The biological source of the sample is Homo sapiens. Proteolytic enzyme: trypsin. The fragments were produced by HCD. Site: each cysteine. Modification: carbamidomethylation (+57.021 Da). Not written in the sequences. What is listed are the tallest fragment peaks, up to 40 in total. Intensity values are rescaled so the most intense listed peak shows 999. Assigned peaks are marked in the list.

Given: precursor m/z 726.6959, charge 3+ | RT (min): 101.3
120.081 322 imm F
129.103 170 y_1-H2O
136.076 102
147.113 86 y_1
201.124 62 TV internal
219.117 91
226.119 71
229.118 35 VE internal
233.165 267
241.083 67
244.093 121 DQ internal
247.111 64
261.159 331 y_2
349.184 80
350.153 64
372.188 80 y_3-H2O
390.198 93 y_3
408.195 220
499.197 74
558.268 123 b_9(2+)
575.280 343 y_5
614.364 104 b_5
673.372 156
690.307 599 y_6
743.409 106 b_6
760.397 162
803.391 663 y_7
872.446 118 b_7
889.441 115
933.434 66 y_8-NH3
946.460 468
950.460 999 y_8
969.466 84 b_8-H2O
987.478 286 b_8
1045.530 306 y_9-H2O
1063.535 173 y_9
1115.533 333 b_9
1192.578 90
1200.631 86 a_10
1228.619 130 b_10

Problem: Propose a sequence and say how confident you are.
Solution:
* KRTVEEEDQIFLDGQENK, 99%

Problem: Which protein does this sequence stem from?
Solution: Nuclear envelope pore membrane protein POM 121 (POM121, Q96HA1), residues 322 to 339 (other genes whose proteins hold it: 2).

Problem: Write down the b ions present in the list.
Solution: b5, b6, b7, b8, b9 and b10.

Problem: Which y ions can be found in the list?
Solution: y1, y2, y3, y5, y6, y7, y8 and y9.

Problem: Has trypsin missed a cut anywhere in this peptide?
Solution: Missed cleavage count: 2; located after K1 and R2.